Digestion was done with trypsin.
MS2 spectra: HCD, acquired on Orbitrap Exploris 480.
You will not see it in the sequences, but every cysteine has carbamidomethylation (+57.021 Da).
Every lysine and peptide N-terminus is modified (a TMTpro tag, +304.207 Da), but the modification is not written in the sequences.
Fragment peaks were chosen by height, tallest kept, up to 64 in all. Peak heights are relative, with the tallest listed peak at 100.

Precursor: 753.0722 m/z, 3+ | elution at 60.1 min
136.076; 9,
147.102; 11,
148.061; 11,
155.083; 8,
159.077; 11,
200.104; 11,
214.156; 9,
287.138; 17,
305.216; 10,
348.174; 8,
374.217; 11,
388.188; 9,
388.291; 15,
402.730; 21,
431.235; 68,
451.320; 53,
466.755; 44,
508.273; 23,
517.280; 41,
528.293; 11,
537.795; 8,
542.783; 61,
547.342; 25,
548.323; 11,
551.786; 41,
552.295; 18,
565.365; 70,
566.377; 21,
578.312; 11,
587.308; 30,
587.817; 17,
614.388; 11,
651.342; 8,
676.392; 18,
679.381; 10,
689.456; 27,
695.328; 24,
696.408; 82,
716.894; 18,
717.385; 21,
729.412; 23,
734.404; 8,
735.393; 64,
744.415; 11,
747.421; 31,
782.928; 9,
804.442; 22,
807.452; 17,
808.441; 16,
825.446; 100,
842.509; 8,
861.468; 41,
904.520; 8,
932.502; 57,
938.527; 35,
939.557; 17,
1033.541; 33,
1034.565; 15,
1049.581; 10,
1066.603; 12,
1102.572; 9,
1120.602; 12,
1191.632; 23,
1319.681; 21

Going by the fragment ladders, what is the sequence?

The 3+ precursor at m/z 753.0722 corresponds to a neutral mass of 2256.195 Da.

y series, C-terminal residue first, counted from water plus a proton (19.018):
y1 451.320: +432.302 = K(+304.21)
y2 565.365: +114.045 = N
y3 696.408: +131.043 = M
y4 825.446: +129.038 = E
y5 938.527: +113.081 = L/I
y6 1066.603: +128.076 = Q
Step from the last y ion to MH+: 1190.60 = a stretch of undetermined residues

b series (read from the N-terminus; start 1.007, a proton):
b2 547.342: +546.335 = a gap that fits E + L/I, after taking off the terminal +304.21 (order open)
b3 676.392: +129.050 = E
b4 747.421: +71.029 = A
b5 804.442: +57.021 = G
b6 861.468: +57.026 = G
b7 932.502: +71.034 = A
b8 1033.541: +101.039 = T
b? 1319.681: +286.140 = a stretch of undetermined residues

b 1033.541 plus y 1066.603 differs from the neutral mass plus two protons by 158.07 = a gap that fits A + S, or G + T (order open)

From these steps alone: [gap 546.335]EAGGAT[gap 158.07]QLEMNK. Mass does not tell L from I, so L stands for either.

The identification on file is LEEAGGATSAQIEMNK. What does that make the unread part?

The gap of 546.335 is [+304.2071]-LE, calculated 546.334.
The gap of 158.07 is SA, calculated 158.069.
Peptide mass: 2256.192 Da (calculated).

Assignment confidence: almost certain
Labelled peaks:
y1+: 451.320
y2+: 565.365
y3+: 696.408
y4+: 825.446
y5+: 938.527
y6+: 1066.603
b2+: 547.342
b3+: 676.392
b4+: 747.421
b5+: 804.442
b6+: 861.468
b7+: 932.502
b8+: 1033.541
b9+: 1120.602
b10+: 1191.632
b11+: 1319.681
y3-NH3+: 679.381
y4-H2O+: 807.452
y6-NH3+: 1049.581
b4-H2O+: 729.412
b9-H2O+: 1102.572
a7+: 904.520
internal-SA: 159.077
internal-AQ: 200.104
internal-SAQ: 287.138
internal-TSAQ: 388.188
intact tag: 305.216
y2+ M+1: 566.377